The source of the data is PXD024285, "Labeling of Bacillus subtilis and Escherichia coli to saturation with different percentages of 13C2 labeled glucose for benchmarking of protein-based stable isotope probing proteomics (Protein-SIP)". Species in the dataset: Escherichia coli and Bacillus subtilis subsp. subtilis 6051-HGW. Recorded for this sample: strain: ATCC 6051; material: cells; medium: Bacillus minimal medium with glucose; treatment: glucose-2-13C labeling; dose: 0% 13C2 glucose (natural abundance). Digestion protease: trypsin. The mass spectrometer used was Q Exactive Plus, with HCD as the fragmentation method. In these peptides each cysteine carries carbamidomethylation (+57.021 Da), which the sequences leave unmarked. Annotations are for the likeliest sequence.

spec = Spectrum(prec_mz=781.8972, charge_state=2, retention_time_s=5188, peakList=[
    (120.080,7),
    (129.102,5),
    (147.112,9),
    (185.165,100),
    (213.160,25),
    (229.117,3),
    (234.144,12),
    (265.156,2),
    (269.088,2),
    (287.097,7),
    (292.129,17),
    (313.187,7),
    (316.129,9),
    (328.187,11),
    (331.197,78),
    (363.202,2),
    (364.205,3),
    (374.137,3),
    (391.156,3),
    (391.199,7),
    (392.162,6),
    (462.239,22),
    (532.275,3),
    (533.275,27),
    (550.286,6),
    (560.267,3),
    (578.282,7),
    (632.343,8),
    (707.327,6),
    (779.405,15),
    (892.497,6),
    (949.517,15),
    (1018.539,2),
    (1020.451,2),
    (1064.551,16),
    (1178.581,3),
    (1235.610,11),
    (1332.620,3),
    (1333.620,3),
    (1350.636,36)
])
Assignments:
147.112 → y1
234.144 → y2
331.197 → y3
462.239 → y4
533.275 → y5
632.343 → y6
779.405 → y7
892.497 → y8
949.517 → y9
1064.551 → y10
1178.581 → y11
1235.610 → y12
1350.636 → y13
213.160 → b2
328.187 → b3
129.102 → y1-H2O
313.187 → y3-H2O
1332.620 → y13-H2O
1333.620 → y13-NH3
185.165 → a2
229.117 → ID internal
287.097 → DGN internal
120.080 → Imm-F
ID: VIDGNN[Deamidated]GLFVAMPSK
How sure: 0.99
Calculated monoisotopic mass: 1561.7810 Da
Bond coverage: 13 of 14
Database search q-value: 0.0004
Measured neutral mass: 1561.780 Da
Order not shown by the fragments: V1-I2